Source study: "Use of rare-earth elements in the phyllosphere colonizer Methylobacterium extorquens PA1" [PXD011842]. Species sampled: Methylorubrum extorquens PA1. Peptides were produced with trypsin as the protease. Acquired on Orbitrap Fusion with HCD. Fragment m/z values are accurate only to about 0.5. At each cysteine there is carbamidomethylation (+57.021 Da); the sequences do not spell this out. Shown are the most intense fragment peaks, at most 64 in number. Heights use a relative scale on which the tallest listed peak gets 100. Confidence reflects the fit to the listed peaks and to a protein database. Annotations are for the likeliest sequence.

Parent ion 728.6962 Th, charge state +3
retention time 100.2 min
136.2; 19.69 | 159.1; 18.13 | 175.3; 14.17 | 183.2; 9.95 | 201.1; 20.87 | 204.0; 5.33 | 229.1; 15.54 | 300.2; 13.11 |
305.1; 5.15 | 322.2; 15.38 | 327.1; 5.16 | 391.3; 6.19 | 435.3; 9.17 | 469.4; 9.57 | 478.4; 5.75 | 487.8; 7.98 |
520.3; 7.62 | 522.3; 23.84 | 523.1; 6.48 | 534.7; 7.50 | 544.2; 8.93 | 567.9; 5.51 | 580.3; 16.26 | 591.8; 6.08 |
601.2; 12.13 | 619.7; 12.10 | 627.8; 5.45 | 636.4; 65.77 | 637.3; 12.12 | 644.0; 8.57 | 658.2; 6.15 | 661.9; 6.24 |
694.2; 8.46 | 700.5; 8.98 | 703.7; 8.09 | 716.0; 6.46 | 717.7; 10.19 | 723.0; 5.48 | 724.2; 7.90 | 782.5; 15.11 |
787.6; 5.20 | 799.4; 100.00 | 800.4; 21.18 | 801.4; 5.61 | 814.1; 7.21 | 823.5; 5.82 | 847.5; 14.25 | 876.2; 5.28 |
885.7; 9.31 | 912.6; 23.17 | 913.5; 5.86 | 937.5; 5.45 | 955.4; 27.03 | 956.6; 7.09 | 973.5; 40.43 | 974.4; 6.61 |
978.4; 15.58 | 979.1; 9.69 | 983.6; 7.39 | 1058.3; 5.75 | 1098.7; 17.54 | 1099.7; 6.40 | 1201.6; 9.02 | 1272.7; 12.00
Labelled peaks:
  175.3 y(1)
  322.2 y(2)
  435.3 y(3)
  522.3 y(4)
  636.4 y(5)
  799.4 y(6)
  912.6 y(7)
  983.6 y(8)
  1098.7 y(9)
  885.7 y(15) 2+
  978.4 y(16) 2+
  229.1 b(2)
  700.5 b(5)
  973.5 b(8)
  1201.6 b(10)
  601.2 b(10) 2+
  1272.7 b(11)
  305.1 y(2)-NH3
  782.5 y(6)-NH3
  955.4 b(8)-H2O
  627.8 b(11)-H2O 2+
  201.1 a(2)
  544.2 b(4) or b(9) 2+
  723.0 prec-H2O 3+
  136.2 imm. Y
  159.1 imm. W
  523.1 y(4) M+1
  637.3 y(5) M+1
  800.4 y(6) M+1
  913.5 y(7) M+1
  956.6 b(8)-H2O M+1
  974.4 b(8) M+1
  1099.7 y(9) M+1
Shortlist:
1. EVWERDSAIDALYNSLFR [very strong, 99%]
PTMs: none
Calculated monoisotopic mass: 2183.0647 Da
Error: +0.9 ppm